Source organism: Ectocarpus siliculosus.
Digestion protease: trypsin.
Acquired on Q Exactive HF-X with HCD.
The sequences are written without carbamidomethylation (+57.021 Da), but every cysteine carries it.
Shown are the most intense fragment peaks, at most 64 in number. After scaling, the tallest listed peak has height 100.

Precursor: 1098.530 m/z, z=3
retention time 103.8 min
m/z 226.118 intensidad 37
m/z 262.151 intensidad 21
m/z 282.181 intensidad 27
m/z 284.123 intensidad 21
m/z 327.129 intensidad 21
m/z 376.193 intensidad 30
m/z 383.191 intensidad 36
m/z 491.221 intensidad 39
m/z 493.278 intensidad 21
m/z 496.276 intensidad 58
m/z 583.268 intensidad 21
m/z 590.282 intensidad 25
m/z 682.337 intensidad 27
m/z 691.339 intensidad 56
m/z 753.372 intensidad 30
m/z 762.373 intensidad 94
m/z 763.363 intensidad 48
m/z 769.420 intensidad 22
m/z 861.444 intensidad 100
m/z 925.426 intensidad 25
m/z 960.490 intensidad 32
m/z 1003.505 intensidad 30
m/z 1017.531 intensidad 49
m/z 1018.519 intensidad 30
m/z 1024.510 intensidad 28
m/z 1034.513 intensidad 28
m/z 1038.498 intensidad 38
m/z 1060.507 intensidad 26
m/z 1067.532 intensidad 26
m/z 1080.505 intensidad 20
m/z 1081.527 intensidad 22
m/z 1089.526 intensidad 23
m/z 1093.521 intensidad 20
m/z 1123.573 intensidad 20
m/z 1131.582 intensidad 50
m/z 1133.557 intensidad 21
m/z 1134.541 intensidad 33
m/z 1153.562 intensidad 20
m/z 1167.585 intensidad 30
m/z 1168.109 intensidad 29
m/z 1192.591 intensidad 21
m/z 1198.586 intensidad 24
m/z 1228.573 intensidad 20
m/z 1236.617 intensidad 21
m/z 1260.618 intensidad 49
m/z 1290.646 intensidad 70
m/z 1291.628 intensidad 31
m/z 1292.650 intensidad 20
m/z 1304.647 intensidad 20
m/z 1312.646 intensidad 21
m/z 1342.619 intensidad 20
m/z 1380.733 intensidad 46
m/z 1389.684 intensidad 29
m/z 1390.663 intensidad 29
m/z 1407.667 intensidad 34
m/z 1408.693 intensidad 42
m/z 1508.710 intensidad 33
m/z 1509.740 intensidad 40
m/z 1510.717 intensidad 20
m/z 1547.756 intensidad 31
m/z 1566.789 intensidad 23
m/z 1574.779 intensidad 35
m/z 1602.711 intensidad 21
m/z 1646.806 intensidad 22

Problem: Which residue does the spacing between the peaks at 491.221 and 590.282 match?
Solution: The separation is 99.061, consistent with valine (V) at residue mass 99.068.

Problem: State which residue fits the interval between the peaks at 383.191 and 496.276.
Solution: The separation is 113.085, consistent with leucine or isoleucine (L/I) at residue mass 113.084.

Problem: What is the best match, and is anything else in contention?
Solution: VDPAIGEAGDIDTSLAM[Oxidation]LTFENGVVATVDNSR
Chance of being right: 0.99
Also possible: none

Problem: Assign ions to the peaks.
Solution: 262.151 (y2), 376.193 (y3), 491.221 (y4), 590.282 (y5), 691.339 (y6), 762.373 (y7), 861.444 (y8), 1017.531 (y10), 1131.582 (y11), 1260.618 (y12), 1407.667 (y13), 1508.710 (y14), 383.191 (b4), 496.276 (b5), 682.337 (b7), 753.372 (b8), 925.426 (b10), 1038.498 (b11), 1389.684 (y13-H2O), 1390.663 (y13-NH3), 282.181 (int(PAI)), 284.123 (int(DPA))